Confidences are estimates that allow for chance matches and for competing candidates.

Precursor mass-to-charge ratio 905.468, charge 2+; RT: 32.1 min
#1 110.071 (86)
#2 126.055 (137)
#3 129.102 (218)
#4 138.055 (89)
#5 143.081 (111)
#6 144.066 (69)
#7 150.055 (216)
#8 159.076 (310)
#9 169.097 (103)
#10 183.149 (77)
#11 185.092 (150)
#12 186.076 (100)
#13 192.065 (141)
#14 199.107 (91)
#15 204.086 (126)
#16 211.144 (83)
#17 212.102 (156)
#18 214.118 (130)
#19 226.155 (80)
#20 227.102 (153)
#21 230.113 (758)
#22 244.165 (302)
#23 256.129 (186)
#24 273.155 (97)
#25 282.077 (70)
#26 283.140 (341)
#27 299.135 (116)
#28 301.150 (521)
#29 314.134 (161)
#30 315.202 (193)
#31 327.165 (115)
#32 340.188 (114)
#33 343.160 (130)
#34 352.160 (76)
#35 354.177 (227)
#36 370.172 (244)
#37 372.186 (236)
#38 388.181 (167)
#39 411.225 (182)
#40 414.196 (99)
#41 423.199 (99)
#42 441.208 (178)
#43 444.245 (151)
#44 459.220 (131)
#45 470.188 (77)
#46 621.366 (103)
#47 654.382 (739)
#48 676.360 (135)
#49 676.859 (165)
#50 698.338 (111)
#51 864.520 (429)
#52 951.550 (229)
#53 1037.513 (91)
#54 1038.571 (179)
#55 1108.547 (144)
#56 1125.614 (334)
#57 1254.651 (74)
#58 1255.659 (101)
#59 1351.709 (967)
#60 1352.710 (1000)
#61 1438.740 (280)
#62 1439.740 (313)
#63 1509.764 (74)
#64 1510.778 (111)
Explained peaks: 244.17 -> y2, 315.20 -> y3, 444.25 -> y4, 654.38 -> y6, 864.52 -> y8, 951.55 -> y9, 1125.61 -> y11, 1254.65 -> y12, 1351.71 -> y13, 676.36 -> y13++, 1438.74 -> y14, 1509.76 -> y15, 159.08 -> b2, 230.11 -> b3, 301.15 -> b4, 372.19 -> b5, 459.22 -> b6, 129.10 -> y1-H2O, 226.16 -> y2-H2O, 212.10 -> b3-H2O, 283.14 -> b4-H2O, 354.18 -> b5-H2O, 441.21 -> b6-H2O, 273.16 -> a4, 143.08 -> internal AA, 169.10 -> internal AP, 183.15 -> internal PL-CO, 185.09 -> internal SP, 199.11 -> internal PE-CO, 211.14 -> internal PL, 214.12 -> internal AAA, 227.10 -> internal PE, 256.13 -> internal ASP, 314.13 -> internal SPE, 327.17 -> internal AASP, 340.19 -> internal PIE, 411.23 -> internal PIEA, 676.86 -> y13++ 13C, 1255.66 -> y12 13C, 1352.71 -> y13 13C, 1439.74 -> y14 13C, 1510.78 -> y15 13C
Sequences that fit:
* SAAAASPESSSPLPIEAPK - very strong
Share of listed intensity explained: 80%; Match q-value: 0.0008; Protein: Cytochrome c oxidase copper chaperone (LOC103516234, A0A1S3DCX4); Organism: Diaphorina citri

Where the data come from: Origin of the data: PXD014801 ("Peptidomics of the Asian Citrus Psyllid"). The sample was obtained from Diaphorina citri. Proteolytic digestion was not part of the sample preparation. Instrument of acquisition: Orbitrap Fusion Lumos.